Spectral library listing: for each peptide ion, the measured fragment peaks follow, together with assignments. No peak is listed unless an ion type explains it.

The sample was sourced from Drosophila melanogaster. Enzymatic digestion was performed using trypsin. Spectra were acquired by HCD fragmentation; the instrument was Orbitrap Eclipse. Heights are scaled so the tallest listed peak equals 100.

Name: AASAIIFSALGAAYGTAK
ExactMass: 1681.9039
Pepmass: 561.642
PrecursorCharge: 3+
peak_list:
  143.081: 11  # b2
  147.113: 6  # y1
  212.103: 10  # b3-H2O
  218.149: 6  # y2
  230.113: 7  # b3
  272.161: 6  # internal-SAI
  283.140: 11  # b4-H2O
  301.151: 10  # b4
  376.219: 16  # y4
  414.234: 15  # b5
  527.318: 7  # b6
  539.282: 26  # y5
  610.318: 27  # y6
  681.356: 16  # y7
  720.369: 7  # y8-H2O
  738.377: 100  # y8
  743.407: 7  # b8-H2O
  814.442: 6  # b9-H2O
  851.459: 17  # y9
  922.497: 8  # y10
  1009.529: 11  # y11
  1156.597: 8  # y12
Probability: 99%